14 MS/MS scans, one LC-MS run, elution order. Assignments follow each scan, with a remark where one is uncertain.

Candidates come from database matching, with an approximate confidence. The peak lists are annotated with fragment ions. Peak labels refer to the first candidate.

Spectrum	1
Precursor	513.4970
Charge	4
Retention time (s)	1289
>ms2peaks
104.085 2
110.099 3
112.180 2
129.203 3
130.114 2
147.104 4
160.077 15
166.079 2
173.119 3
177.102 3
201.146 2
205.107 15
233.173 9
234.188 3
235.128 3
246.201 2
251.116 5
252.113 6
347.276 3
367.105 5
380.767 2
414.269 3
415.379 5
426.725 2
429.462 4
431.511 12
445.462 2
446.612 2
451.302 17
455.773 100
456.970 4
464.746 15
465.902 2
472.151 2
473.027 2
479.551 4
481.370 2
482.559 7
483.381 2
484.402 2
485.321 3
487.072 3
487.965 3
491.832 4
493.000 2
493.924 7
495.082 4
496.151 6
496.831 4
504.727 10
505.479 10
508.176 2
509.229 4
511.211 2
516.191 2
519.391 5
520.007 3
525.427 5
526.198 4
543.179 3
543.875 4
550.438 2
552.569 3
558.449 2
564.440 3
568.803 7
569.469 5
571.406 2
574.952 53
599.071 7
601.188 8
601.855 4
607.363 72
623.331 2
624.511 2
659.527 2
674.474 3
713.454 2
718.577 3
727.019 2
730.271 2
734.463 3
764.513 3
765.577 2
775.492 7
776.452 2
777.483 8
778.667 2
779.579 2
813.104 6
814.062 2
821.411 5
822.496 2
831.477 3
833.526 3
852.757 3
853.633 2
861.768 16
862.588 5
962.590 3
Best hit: MTPPGDQQPHEVYSHTVK
Match confidence: 0.60
Other contenders: something unlisted (0.40)

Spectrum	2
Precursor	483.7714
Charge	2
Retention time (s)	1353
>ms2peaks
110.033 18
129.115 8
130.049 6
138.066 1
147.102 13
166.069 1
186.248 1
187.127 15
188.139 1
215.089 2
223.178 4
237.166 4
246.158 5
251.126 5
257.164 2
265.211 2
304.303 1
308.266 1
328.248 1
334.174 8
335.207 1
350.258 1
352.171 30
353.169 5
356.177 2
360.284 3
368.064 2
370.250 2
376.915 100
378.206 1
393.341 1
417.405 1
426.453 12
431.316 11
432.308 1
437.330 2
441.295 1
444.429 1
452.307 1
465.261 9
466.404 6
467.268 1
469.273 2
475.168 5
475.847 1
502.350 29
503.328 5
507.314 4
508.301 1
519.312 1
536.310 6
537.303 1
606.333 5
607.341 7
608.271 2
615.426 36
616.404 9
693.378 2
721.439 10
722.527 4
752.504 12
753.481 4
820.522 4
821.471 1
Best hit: DVHLAANVK
Match confidence: 0.60
Other contenders: something unlisted (0.40)

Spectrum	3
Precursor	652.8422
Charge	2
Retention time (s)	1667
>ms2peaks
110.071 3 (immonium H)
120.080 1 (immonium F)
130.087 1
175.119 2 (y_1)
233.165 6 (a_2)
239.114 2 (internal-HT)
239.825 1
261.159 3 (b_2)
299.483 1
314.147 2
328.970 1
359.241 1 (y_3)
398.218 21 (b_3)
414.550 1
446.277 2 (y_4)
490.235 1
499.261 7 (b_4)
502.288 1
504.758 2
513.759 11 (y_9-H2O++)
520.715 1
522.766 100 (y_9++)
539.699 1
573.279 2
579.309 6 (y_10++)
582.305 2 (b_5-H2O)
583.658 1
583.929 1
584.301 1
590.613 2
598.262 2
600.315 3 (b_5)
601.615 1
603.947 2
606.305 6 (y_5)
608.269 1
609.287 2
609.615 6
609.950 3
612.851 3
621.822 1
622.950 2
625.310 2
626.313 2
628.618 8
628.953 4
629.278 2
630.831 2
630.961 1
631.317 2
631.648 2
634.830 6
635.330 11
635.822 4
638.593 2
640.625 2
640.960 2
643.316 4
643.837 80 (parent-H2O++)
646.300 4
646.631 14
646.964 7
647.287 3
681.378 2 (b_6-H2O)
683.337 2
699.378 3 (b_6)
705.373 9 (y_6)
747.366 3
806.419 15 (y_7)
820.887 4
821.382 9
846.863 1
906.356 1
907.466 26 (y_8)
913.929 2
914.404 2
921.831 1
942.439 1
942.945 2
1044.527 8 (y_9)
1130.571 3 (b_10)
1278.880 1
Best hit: FIHTTVC[Carbamidomethyl]SAIR
Match confidence: 0.99
Precursor error: -0.6 ppm

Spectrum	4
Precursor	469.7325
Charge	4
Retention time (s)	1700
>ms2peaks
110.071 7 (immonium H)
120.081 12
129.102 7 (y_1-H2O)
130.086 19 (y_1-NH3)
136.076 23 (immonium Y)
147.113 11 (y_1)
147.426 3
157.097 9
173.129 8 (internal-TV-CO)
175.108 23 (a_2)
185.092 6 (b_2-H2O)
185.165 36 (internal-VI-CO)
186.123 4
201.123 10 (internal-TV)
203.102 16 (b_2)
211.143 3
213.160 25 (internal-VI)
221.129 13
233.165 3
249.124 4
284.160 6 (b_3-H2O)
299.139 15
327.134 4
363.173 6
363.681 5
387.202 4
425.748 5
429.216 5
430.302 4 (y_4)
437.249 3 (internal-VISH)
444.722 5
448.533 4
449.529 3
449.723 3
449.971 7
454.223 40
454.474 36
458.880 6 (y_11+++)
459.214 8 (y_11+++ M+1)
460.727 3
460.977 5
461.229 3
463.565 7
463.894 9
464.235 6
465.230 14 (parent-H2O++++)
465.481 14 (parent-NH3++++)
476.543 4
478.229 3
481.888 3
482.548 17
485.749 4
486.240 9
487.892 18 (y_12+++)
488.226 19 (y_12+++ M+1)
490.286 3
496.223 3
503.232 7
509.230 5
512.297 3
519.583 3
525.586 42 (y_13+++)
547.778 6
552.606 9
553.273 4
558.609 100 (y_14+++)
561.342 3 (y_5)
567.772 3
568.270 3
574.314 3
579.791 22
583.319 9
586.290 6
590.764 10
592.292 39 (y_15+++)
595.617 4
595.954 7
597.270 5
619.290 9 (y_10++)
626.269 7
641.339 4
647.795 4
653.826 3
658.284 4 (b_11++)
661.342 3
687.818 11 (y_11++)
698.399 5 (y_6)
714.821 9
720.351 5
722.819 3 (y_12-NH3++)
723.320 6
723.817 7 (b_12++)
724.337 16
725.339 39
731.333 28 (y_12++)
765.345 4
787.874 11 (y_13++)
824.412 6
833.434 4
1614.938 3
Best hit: TTVISHSYC[Carbamidomethyl]EHMAIVK
Match confidence: 0.99
Precursor error: -0.5 ppm

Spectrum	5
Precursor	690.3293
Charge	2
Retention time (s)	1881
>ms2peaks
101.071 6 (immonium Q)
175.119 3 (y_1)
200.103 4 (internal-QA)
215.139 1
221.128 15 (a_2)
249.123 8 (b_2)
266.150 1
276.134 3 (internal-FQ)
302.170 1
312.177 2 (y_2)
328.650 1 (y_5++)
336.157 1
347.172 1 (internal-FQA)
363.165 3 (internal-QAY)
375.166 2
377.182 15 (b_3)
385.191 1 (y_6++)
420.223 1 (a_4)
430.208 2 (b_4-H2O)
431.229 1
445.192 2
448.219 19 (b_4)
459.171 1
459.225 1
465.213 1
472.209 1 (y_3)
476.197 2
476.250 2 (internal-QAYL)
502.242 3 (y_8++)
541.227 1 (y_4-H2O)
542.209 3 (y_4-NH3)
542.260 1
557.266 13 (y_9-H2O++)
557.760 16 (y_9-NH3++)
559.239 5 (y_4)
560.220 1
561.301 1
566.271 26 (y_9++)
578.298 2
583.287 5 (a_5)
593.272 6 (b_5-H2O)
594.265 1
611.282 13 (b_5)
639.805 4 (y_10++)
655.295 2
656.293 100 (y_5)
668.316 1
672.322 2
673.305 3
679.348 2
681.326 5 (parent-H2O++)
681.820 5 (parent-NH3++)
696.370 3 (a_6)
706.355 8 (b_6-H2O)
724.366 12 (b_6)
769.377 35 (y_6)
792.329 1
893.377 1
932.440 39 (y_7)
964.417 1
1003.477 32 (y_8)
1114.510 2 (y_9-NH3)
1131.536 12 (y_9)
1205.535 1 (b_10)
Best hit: TFQAYLPSC[Carbamidomethyl]HR
Match confidence: 0.99
Precursor error: -0.8 ppm

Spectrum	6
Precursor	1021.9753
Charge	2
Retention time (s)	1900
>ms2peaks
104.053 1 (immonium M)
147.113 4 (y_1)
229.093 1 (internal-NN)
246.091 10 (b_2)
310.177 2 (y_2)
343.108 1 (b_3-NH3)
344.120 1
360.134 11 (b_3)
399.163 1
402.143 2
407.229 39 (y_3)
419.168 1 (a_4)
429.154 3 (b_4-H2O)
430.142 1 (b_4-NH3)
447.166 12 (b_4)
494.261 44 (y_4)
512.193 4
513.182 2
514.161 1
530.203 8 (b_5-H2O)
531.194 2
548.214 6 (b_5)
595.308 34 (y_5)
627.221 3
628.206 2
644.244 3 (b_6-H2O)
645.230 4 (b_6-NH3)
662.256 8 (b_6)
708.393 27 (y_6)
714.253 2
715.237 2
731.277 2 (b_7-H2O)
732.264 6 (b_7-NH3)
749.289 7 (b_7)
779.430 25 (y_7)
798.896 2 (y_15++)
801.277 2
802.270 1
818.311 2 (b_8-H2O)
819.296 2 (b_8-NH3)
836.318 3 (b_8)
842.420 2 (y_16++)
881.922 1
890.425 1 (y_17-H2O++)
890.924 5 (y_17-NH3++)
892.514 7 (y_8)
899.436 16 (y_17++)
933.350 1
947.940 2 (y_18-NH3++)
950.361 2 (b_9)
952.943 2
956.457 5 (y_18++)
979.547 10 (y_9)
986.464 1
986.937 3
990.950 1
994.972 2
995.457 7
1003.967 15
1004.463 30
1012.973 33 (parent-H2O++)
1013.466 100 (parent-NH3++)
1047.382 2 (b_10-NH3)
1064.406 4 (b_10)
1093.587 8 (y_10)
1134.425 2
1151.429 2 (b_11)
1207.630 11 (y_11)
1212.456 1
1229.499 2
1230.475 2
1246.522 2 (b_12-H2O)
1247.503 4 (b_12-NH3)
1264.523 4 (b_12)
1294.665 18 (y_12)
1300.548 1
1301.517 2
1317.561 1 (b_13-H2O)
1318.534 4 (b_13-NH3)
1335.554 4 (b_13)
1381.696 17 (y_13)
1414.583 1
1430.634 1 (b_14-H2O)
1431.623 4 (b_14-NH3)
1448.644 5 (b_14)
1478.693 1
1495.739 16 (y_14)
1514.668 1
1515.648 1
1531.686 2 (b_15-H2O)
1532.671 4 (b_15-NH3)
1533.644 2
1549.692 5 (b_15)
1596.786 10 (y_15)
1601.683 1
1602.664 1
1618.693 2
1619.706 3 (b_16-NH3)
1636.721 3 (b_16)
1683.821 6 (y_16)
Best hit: MNNSTNSSNNSLALTSPYK
Match confidence: 0.99
Precursor error: -0.7 ppm

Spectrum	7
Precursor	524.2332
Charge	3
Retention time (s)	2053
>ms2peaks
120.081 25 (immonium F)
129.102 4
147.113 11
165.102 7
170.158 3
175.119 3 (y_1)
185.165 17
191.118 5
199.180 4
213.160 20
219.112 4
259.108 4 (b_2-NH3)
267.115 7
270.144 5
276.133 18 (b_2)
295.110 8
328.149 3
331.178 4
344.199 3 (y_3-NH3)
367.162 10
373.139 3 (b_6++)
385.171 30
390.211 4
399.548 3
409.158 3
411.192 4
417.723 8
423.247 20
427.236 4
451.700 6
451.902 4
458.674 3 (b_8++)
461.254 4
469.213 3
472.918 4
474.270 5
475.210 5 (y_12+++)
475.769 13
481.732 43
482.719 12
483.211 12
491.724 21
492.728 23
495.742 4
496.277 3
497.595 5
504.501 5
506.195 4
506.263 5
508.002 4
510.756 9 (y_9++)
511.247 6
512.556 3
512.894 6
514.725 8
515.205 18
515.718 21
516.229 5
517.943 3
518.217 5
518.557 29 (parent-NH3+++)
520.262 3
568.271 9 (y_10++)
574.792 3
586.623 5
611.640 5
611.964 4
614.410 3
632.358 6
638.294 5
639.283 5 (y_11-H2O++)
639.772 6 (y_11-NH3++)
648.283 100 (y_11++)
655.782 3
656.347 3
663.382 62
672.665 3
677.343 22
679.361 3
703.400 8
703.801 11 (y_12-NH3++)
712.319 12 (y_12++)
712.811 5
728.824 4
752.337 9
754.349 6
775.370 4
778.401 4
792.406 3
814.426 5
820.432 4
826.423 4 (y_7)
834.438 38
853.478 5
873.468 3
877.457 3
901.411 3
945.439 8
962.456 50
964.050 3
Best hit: FQC[Carbamidomethyl]DGHGNFFSVR
Match confidence: 0.99
Precursor error: -0.3 ppm

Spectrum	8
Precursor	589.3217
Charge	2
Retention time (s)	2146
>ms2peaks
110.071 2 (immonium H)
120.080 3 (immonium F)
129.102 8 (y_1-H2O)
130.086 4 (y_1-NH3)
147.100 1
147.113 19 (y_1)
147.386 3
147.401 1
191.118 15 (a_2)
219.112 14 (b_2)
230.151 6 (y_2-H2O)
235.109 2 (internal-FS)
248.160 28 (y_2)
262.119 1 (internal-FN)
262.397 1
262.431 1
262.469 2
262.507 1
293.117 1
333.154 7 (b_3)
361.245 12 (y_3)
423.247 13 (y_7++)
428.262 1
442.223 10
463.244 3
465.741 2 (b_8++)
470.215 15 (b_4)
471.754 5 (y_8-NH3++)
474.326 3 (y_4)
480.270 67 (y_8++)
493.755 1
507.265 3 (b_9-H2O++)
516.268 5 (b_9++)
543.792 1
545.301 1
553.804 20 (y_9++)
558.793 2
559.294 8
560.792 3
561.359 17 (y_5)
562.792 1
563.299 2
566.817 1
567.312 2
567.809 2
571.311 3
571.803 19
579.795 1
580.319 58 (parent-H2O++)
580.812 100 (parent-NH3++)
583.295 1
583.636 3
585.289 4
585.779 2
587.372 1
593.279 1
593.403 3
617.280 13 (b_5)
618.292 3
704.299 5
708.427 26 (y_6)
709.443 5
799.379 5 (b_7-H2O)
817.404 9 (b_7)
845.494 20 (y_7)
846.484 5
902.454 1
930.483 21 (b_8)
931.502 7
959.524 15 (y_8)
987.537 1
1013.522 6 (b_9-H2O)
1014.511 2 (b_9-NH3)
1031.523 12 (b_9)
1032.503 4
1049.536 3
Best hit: AFNHFSILTK
Match confidence: 0.99
Precursor error: -0.3 ppm

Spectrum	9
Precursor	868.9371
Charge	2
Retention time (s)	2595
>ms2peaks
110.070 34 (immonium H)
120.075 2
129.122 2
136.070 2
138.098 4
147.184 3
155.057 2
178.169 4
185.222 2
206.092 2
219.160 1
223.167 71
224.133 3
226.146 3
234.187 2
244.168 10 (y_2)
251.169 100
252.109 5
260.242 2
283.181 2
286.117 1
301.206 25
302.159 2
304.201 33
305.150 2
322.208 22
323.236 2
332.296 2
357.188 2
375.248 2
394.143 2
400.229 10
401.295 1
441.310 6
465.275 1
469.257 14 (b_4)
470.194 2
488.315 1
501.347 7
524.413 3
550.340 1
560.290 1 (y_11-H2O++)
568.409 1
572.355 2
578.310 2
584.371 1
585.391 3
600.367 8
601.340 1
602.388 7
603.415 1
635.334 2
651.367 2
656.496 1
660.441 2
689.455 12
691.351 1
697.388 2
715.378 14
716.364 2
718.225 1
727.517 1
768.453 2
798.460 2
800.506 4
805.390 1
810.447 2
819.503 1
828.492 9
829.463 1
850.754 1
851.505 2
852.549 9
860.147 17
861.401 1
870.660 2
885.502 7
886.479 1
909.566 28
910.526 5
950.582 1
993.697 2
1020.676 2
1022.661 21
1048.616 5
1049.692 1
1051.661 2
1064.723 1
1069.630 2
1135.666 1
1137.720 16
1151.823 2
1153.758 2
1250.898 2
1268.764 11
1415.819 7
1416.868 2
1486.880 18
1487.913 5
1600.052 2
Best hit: HLAFMDLGYSTTVGPK
Match confidence: 0.60
Other contenders: something unlisted (0.40)

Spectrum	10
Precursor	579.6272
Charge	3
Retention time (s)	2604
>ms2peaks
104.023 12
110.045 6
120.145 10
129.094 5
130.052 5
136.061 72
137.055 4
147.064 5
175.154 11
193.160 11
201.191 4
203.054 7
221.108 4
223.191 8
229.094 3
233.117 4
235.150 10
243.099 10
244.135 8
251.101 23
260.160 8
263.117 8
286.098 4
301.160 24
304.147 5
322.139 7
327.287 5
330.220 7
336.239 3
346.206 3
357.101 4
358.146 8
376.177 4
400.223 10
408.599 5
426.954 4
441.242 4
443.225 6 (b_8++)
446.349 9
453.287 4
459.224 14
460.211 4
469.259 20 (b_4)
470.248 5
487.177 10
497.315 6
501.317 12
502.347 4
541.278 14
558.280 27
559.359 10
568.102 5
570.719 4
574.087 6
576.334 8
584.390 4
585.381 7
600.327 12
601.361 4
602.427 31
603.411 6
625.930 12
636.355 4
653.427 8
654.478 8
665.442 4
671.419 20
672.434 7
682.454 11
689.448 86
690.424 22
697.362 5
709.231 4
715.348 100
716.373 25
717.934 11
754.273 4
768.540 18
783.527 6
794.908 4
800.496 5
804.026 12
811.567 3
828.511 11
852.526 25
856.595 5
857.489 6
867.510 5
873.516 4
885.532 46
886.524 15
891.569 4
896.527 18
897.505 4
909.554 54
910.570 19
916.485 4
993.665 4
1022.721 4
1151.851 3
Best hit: HLAFMDLGYSTTVGPK
Match confidence: 0.60
Other contenders: something unlisted (0.40)

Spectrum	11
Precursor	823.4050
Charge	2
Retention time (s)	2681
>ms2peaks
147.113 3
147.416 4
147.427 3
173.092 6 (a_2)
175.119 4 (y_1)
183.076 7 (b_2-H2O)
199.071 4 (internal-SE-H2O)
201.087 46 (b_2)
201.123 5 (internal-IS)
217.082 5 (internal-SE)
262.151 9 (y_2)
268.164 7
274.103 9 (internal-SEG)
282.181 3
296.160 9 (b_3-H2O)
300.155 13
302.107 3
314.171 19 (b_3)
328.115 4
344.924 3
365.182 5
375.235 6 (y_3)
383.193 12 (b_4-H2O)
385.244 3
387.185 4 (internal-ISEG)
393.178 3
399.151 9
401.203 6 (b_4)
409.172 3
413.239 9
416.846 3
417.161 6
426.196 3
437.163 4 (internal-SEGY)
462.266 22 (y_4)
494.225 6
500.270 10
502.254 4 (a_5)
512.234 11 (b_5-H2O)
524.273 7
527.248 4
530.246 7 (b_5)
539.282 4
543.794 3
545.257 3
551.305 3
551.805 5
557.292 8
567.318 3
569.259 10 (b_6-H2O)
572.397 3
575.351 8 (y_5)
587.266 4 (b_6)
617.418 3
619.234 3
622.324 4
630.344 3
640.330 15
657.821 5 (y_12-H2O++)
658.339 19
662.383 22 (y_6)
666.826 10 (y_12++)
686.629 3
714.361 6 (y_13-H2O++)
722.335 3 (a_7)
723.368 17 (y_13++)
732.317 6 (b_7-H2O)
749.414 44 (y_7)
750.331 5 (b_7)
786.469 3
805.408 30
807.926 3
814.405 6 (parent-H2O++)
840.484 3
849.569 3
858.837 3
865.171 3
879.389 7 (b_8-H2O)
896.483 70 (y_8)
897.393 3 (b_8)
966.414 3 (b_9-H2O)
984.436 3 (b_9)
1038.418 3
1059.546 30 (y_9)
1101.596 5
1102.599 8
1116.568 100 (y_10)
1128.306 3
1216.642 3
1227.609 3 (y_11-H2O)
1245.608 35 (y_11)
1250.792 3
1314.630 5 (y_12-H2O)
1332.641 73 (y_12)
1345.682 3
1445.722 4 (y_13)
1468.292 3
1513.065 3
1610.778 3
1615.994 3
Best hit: EAISEGYFSSLSLSR
Match confidence: 0.99
Precursor error: -2.5 ppm

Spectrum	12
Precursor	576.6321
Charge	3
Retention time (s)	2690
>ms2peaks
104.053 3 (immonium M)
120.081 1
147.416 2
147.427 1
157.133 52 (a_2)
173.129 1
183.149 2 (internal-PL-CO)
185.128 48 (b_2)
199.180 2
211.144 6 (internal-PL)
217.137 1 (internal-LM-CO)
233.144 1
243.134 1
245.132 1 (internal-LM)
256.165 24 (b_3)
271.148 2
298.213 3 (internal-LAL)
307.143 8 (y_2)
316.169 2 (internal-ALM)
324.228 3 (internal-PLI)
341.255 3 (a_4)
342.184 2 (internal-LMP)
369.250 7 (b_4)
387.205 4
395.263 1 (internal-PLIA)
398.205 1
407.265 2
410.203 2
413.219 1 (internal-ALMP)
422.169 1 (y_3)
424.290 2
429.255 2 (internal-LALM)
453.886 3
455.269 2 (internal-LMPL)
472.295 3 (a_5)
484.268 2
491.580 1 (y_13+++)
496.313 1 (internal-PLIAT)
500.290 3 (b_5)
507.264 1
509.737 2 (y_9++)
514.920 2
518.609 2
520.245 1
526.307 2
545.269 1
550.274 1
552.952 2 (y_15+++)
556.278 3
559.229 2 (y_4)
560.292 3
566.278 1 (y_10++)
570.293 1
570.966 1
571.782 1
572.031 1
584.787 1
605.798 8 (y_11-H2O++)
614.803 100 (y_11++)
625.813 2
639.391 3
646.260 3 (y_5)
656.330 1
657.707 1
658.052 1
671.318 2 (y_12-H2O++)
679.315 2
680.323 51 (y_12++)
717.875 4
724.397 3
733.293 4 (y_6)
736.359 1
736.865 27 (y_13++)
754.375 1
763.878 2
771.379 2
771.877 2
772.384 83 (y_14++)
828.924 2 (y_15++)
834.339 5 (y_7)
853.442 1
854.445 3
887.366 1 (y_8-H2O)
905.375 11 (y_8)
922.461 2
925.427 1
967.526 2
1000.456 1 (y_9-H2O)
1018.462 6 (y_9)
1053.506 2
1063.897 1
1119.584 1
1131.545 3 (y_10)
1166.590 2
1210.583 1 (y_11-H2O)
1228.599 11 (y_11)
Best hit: ALALMPLIATSSHDC[Carbamidomethyl]K
Match confidence: 0.99
Precursor error: -0.1 ppm

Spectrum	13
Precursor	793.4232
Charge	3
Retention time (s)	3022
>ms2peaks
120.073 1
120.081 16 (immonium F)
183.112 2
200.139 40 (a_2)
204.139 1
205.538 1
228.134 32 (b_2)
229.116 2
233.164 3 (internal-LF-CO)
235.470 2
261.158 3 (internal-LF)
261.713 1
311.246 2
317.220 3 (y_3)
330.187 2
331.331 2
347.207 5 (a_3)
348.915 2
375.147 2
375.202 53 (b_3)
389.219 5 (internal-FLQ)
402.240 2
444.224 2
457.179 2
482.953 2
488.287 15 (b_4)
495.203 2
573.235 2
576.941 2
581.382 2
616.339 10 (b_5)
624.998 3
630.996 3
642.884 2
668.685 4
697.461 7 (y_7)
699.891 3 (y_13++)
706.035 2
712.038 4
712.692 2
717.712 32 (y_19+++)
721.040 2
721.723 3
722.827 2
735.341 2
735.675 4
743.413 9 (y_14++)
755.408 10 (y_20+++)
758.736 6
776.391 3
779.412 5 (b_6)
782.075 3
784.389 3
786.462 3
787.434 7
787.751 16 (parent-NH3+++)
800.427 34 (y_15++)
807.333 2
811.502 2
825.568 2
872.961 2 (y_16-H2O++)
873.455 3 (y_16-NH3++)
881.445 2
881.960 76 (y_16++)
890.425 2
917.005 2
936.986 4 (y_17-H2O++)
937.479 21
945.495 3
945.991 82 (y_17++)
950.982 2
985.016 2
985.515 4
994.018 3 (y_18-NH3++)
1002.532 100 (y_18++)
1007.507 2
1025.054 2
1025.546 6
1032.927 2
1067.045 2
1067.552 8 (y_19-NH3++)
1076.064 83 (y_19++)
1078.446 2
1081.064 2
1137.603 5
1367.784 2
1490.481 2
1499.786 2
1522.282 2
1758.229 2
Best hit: NLFLQYNSDNNMVKPLGLLGK
Match confidence: 0.99
Precursor error: +0.6 ppm

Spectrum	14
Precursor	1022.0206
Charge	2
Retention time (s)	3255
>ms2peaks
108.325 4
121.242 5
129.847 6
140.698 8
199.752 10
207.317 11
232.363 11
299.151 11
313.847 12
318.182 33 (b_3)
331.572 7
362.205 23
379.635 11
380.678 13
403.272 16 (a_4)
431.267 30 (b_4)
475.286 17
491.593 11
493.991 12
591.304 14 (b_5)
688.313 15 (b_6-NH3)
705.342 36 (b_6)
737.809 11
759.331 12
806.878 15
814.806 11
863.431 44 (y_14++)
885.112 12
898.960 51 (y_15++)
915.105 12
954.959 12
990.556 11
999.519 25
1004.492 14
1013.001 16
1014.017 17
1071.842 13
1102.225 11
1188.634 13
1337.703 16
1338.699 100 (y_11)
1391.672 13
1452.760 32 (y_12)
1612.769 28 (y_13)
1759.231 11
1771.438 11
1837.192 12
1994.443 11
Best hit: FVAIC[Carbamidomethyl]NPLLYTVTMSWK
Match confidence: 0.90
Precursor error: -5.0 ppm

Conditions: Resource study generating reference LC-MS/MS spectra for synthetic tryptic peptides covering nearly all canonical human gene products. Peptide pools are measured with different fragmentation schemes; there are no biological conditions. Sample conditions: run type: standard. Spectra were acquired by HCD fragmentation. These are synthetic peptides, not a digest.